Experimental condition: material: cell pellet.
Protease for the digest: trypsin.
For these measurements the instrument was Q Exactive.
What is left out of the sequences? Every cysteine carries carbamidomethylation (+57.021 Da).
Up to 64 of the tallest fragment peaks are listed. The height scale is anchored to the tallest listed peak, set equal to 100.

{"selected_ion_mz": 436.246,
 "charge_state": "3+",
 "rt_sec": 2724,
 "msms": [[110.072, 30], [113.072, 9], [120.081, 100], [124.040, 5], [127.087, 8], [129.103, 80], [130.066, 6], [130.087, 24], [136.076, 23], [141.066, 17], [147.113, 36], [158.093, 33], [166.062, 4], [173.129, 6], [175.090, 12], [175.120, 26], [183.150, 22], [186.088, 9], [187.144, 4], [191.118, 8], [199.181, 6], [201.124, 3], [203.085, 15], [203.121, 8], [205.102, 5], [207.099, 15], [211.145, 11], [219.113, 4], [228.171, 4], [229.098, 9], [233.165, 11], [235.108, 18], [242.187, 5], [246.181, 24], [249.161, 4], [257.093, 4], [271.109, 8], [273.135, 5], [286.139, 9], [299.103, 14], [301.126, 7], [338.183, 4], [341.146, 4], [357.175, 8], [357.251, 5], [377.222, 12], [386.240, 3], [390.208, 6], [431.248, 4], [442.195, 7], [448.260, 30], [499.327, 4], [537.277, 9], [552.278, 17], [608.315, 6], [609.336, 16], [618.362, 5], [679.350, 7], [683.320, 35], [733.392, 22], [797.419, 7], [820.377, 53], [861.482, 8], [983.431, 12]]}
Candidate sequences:
- NAFLKDGIAMVK (0.99)
Modifications: none
Chemical formula: C59H99N15O16S
Calculated mass: 1305.7115 Da
Intensity explained: 44%
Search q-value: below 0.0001
Protein match: Xaa-Pro aminopeptidase (HMPREF9195_01675, A0AA87NM14)
Position in protein: 307-318
Neutral mass: 1305.716 Da
Order taken from the database: N1-A2, F3-L4, G7-I8
Assignments: F immonium 120.08 | y1-H2O 129.10 | y1-NH3 130.09 | y1 147.11 | a2 158.09 | b2 186.09 | y2-H2O 228.17 | y2 246.18 | int DGI 286.14 | int DGIA 357.18 | y3 377.22 | y8 2+ 431.25 | y4 448.26 | y6 618.36 | y7 733.39 | y8 861.48